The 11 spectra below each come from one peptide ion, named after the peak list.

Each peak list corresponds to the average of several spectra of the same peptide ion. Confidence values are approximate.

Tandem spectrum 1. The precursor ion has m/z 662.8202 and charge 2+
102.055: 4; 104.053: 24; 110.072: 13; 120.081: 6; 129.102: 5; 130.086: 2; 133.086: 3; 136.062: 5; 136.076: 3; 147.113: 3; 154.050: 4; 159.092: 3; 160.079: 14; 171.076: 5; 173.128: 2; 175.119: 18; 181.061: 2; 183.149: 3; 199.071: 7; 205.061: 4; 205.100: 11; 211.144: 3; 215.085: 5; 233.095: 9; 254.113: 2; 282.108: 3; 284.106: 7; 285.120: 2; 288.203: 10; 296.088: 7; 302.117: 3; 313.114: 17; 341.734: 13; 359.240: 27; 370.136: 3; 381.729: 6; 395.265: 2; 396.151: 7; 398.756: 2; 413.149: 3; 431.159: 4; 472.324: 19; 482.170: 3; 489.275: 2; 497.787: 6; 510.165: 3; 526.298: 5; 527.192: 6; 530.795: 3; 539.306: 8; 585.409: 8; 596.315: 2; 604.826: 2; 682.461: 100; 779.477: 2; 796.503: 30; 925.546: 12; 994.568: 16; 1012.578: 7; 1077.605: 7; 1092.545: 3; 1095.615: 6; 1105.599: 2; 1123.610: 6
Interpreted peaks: E immonium (102.055), M immonium (104.053), y1 (175.119), PL-CO internal (183.149), a2 (205.100), PL internal (211.144), b2-H2O (215.085), b2 (233.095), y2 (288.203), b3-H3PO4 (302.117), y6^2 (341.734), y3 (359.240), PLLA internal (395.265), y7^2 (398.756), b4-H3PO4 (431.159), y4 (472.324), y9-H3PO4^2 (497.787), y5 (585.409), y6 (682.461), y7-NH3 (779.477), y7 (796.503), y8 (925.546), y9-H3PO4 (994.568), y9 (1092.545), y10-H3PO4 (1095.615)
Proposed sequence: MTS[Phospho]ENPLLALR (firm)
Matched intensity: 63%
Protein's organism: Escherichia coli

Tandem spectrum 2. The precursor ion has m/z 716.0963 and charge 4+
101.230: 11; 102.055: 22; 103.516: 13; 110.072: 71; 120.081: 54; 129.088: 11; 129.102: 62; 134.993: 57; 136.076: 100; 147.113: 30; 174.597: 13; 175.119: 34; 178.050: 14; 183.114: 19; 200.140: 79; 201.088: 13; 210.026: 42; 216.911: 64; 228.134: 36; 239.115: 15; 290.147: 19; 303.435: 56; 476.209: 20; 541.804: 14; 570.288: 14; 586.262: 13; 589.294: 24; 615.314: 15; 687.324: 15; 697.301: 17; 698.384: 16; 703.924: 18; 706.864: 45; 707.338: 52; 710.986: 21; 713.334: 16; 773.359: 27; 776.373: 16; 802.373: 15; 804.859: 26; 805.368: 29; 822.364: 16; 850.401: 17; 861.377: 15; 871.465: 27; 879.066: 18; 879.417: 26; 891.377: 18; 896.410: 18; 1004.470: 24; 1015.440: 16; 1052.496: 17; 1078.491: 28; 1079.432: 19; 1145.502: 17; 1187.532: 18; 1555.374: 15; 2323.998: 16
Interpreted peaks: H immonium (110.072), F immonium (120.081), Y immonium (136.076), y1 (175.119), a2 (200.140), b2 (228.134), y2 (290.147), y4 (476.209), y5 (589.294), y14^2 (804.859), y14^2 13C (805.368), b25^3 (896.410), y19^2 (1004.470), y9 (1052.496), b20-H2O^2 (1078.491)
Proposed sequence: NLITHQFAGGTIGNTM[Oxidation]HNYSVLADDR (good)
Matched intensity: 37%
Protein's organism: Escherichia coli

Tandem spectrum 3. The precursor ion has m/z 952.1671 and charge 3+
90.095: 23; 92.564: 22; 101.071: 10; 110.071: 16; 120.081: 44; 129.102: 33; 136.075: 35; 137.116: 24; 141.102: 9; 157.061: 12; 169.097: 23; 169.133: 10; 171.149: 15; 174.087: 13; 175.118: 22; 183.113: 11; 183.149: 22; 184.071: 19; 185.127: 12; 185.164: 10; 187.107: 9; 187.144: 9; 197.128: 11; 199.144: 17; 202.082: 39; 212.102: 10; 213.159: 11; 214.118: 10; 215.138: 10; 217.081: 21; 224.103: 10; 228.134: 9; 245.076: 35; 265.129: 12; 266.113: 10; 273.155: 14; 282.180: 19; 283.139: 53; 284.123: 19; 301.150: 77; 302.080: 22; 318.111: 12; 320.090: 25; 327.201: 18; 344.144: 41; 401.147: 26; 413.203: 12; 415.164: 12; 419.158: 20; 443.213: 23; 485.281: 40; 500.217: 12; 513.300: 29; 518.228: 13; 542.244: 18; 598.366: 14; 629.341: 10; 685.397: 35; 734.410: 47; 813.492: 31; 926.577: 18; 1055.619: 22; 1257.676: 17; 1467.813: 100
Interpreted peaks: SV-H2O internal (169.097), VV-CO internal (171.149), a2 (174.087), y1 (175.118), b2-H2O (184.071), VI-CO internal (185.164), SV internal (187.107), TI-CO internal (187.144), TI-H2O internal (197.128), VV internal (199.144), b2 (202.082), PN internal (212.102), VI internal (213.159), NV internal (214.118), TI internal (215.138), DT internal (217.081), DE internal (245.076), a3 (273.155), b3-H2O (283.139), b3-NH3 (284.123), b3 (301.150), CDT-H2O internal (302.080), VCD internal (318.111), CDT internal (320.090), DEV internal (344.144), PLSD internal (413.203), VCDT internal (419.158), DEVV internal (443.213), y4 (485.281), PLSDE internal (542.244), y5 (598.366), y11^2 (629.341), y6 (685.397), y13^2 (734.410), y7 (813.492), y8 (926.577), y9 (1055.619), y11 (1257.676), y13 (1467.813)
Proposed sequence: NSVIDEVVVCDTIPLSDEIKSLPNVR (good)
Matched intensity: 68%
Protein's organism: Escherichia coli

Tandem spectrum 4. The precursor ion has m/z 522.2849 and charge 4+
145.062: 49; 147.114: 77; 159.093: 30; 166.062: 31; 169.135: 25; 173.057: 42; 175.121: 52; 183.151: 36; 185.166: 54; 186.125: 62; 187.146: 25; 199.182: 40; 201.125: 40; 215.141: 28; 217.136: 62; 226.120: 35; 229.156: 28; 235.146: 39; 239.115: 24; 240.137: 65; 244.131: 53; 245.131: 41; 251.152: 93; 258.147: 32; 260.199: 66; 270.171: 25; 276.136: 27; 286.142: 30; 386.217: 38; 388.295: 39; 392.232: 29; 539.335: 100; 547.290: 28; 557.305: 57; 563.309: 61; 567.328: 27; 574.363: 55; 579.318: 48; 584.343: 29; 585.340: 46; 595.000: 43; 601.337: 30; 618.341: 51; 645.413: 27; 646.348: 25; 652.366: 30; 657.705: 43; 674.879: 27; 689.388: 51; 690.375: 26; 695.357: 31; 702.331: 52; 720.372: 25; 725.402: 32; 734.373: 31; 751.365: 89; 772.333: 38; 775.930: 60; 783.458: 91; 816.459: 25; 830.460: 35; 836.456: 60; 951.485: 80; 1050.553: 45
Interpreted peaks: a2 (145.062), y1 (147.114), b2 (173.057), a3 (258.147), y2 (260.199), b3 (286.142), y3 (388.295), y15^3 (563.309), y5 (574.363), y11^2 (618.341), y18^3 (657.705), y12^2 (674.879), y6 (689.388), b13-H2O^2 (690.375), b7-H2O (720.372), y13^2 (725.402), y14^2 (775.930), y7 (836.456), y8 (951.485), y9 (1050.553)
Proposed sequence: N[Deamidated]GIIHTTIGKVDFDADKLK (firm)
Matched intensity: 34%
Protein's organism: Escherichia coli

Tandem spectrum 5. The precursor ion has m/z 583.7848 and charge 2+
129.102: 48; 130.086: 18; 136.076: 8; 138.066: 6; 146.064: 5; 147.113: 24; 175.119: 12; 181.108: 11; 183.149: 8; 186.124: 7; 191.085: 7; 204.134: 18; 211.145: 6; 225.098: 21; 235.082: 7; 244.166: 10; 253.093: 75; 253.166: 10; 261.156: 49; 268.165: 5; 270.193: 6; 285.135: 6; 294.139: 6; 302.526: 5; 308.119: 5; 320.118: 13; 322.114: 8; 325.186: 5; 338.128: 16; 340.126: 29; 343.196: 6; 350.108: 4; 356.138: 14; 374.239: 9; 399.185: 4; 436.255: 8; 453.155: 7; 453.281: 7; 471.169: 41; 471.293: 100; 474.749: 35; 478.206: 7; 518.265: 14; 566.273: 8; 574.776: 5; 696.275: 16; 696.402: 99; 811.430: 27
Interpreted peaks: y1-H2O (129.102), y1-NH3 (130.086), y1 (147.113), PL-CO internal (183.149), y2-H2O (186.124), a2 (191.085), y2 (204.134), PL internal (211.145), SH internal (225.098), HD internal (253.093), y3 (261.156), PLG internal (268.165), PLGG internal (325.186), b3-H2O (338.128), b6-NH3^2 (340.126), b3 (356.138), y4 (374.239), PQPL internal (436.255), b4-H2O (453.155), b4 (471.169), y5 (471.293), y9^2 (474.749), HDPQ internal (478.206), y10^2 (518.265), prec-H2O^2 (574.776), b6 (696.275), y7 (696.402), y8 (811.430)
Proposed sequence: MSHDPQPLGGK (firm)
Matched intensity: 83%
Protein's organism: Escherichia coli

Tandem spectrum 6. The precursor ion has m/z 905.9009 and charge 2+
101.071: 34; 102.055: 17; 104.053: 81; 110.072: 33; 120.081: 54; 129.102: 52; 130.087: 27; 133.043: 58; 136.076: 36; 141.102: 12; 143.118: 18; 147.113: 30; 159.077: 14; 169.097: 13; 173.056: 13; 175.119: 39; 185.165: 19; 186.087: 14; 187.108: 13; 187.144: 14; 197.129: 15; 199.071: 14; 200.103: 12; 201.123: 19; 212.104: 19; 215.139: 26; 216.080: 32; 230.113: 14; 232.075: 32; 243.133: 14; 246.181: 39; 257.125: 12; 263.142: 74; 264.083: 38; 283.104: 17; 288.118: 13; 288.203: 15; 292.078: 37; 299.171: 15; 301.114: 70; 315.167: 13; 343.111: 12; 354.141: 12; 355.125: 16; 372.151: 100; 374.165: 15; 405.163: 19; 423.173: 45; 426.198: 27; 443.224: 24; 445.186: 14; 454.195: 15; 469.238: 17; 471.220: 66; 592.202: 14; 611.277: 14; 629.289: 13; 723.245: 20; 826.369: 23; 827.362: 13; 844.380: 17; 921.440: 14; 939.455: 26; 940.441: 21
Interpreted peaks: Q immonium (101.071), E immonium (102.055), M immonium (104.053), C(cam) immonium (133.043), b2 (173.056), GQA internal (257.125), y2 (263.142), b3-H2O (283.104), SEA internal (288.118), QAV internal (299.171), b3 (301.114), b4-H2O (354.141), b4-NH3 (355.125), b4 (372.151), GTNT internal (374.165), y3-H2O (405.163), y3 (423.173), a5 (443.224), b5-NH3 (454.195), b5 (471.220), b7-H2O (611.277), b7 (629.289), b9-H2O (826.369), b9-H2O 13C (827.362), b9 (844.380), b10-H2O (939.455), b10-NH3 (940.441)
Proposed sequence: N[Deamidated]GQAVGTNTIGSSEAC[Carbamidomethyl]ML (good)
Matched intensity: 50%

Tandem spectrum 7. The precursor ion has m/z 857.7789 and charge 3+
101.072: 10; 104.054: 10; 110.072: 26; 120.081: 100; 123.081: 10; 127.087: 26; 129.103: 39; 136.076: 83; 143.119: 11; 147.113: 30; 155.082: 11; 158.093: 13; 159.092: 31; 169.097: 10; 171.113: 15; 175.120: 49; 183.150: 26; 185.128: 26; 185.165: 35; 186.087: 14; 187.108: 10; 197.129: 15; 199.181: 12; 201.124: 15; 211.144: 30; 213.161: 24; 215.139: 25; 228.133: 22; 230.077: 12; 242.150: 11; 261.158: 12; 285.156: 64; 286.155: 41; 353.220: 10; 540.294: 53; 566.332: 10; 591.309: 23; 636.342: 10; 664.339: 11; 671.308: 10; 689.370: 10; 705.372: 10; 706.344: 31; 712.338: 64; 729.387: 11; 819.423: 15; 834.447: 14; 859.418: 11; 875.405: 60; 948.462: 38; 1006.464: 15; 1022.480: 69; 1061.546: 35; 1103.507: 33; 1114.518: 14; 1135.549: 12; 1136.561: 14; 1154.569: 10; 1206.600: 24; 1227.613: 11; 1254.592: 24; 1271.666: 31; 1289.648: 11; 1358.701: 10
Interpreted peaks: M immonium (104.054), y1-NH3 (158.093), y1 (175.120), y5 (591.309), y11^2 (636.342), y6 (706.344), y7 (819.423), y8 (948.462), y9 (1061.546), y11 (1271.666), y12 (1358.701)
Proposed sequence: N[Deamidated]AVIMVDLAGDISPLLELDSDTLR (good)
Matched intensity: 17%
Protein's organism: Escherichia coli

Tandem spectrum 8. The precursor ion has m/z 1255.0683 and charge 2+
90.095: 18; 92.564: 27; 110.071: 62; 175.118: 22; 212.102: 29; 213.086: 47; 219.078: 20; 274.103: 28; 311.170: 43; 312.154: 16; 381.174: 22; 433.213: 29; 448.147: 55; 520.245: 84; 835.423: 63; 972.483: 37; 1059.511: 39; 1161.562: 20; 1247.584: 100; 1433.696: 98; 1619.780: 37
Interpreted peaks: H immonium (110.071), y1 (175.118), PN[Deamidated] internal (213.086), b2 (219.078), SGE internal (274.103), PN[Deamidated]V internal (312.154), y5 (433.213), y6 (520.245), y9 (835.423), y10 (972.483), y11 (1059.511), y13 (1247.584), y15 (1433.696), y17 (1619.780)
Proposed sequence: MSGECAPN[Deamidated]VSVSVSTSHTTISGGGSR (good)
Matched intensity: 76%

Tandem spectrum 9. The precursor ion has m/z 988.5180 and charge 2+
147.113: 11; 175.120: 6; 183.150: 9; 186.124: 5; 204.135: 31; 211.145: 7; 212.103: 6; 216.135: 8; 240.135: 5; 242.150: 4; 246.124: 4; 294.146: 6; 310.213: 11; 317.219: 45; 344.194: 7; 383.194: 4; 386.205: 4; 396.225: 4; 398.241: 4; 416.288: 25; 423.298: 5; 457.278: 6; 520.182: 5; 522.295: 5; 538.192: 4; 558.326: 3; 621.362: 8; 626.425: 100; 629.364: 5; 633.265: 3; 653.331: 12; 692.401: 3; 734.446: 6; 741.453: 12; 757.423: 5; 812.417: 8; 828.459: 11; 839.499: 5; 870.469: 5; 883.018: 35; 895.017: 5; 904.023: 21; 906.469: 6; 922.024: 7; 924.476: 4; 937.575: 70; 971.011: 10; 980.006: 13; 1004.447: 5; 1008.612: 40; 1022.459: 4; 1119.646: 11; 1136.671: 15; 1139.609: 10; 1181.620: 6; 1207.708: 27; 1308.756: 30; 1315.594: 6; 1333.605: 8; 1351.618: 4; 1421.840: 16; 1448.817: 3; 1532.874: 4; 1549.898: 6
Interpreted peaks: y1 (147.113), PI-CO internal (183.150), y2-H2O (186.124), y2 (204.135), PI internal (211.145), QL internal (242.150), PIV internal (310.213), y3 (317.219), APVD internal (383.194), QAPV internal (396.225), y4 (416.288), PIVL internal (423.298), PVDPI internal (522.295), PVDPIV internal (621.362), y6 (626.425), y7 (741.453), y16^2 (839.499), b17-H2O^2 (906.469), y9 (937.575), prec-NH3^2 (980.006), y10 (1008.612), y11-NH3 (1119.646), y11 (1136.671), y12 (1207.708), y13 (1308.756), y14 (1421.840), y15-NH3 (1532.874), y15 (1549.898)
Proposed sequence: MS[Phospho]KQLTAQAPVDPIVLGK (firm)
Matched intensity: 68%
Protein's organism: Escherichia coli

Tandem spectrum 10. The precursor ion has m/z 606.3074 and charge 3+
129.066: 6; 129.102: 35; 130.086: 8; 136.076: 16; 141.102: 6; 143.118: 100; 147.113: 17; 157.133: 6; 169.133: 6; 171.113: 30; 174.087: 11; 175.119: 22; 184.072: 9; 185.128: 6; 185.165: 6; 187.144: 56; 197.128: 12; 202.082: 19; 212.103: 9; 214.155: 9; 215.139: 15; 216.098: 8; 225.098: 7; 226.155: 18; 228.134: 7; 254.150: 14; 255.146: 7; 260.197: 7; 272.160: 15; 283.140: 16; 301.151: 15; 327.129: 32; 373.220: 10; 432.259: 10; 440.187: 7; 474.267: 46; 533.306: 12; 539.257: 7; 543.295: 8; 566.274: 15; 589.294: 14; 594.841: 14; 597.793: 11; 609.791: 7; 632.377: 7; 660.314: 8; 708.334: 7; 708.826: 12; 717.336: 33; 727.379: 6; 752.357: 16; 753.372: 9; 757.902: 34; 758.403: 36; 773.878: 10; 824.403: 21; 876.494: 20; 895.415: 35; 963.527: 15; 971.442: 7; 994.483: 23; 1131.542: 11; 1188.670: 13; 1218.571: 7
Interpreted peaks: y1 (175.119), y4 (432.259), y5 (533.306), y11^2 (594.841), y6 (632.377), y14^2 (758.403), y8 (876.494), y9 (963.527), y11 (1188.670)
Proposed sequence: N[Deamidated]SVPN[Deamidated]DPKSPFVTSGIR (good)
Matched intensity: 14%
Protein's organism: Escherichia coli

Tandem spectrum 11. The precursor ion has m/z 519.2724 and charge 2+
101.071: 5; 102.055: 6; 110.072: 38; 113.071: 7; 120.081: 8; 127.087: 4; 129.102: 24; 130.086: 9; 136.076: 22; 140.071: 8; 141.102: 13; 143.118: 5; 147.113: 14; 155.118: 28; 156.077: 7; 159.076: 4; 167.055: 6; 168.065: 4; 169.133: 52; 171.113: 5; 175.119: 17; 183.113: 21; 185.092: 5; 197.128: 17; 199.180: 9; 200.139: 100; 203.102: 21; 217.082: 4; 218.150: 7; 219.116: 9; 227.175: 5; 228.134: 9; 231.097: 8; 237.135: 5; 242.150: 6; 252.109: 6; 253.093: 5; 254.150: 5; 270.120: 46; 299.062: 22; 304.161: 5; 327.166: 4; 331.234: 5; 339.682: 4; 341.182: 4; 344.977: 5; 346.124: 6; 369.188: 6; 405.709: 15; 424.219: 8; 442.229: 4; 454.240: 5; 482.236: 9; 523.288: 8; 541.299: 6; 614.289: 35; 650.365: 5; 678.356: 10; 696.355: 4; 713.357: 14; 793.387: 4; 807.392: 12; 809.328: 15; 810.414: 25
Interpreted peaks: H immonium (110.072), a2 (200.139), b2 (228.134), y2-H2O (252.109), y2-NH3 (253.093), PVG internal (254.150), y2 (270.120), PVGS internal (341.182), y3 (369.188), y8^2 (405.709), PVGST internal (442.229), PVGSTV internal (541.299), y6 (614.289), y7 (713.357), y8-NH3 (793.387), y8 (810.414)
Proposed sequence: NIPVGSTVHN (firm)
Matched intensity: 40%
Protein's organism: Escherichia coli

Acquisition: Origin (species): Escherichia coli. Precursor fragmentation: HCD.